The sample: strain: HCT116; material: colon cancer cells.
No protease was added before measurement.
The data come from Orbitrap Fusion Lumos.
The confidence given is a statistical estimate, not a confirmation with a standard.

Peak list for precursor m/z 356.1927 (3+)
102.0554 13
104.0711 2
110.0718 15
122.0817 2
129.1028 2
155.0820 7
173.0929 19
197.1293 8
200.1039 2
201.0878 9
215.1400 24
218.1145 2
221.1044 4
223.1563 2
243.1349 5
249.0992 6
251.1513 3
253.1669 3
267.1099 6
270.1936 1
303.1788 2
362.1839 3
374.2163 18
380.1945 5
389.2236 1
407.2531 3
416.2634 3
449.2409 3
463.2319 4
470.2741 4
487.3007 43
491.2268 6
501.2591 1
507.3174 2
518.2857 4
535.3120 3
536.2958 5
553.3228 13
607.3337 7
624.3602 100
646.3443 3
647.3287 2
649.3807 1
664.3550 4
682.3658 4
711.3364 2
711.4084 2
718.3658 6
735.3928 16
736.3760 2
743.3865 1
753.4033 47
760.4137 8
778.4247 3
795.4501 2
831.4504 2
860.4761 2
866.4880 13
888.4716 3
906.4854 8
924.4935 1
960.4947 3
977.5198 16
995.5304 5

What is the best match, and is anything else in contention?
AELEHLRQA
Conf.: 0.99
Also possible: none close

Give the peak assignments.
102.06 imm E, 110.07 imm H, 173.09 a2, 200.10 y2-H2O, 201.09 b2, 215.14 int EL-CO, 218.11 y2, 223.16 int HL-CO, 243.13 int EL, 249.10 int EH-H2O, 251.15 int HL, 267.11 int EH, 270.19 int LR, 362.18 int LEH-H2O, 374.22 y3, 380.19 int LEH, 407.25 int HLR, 470.27 y4-NH3, 487.30 y4, 535.31 int HLRQ, 536.30 int EHLR, 607.33 y5-NH3, 624.36 y5, 735.39 y6-H2O, 736.38 y6-NH3, 753.40 y6, 831.45 b7-H2O, 866.49 y7, 960.49 b8-NH3, 977.52 b8, 995.53 y8

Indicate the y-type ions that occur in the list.
y2, y3, y4, y5, y6, y7 and y8.

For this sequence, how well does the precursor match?
Against the calculated m/z of 356.1928, the error is -0.4 ppm.

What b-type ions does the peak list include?
b2 and b8.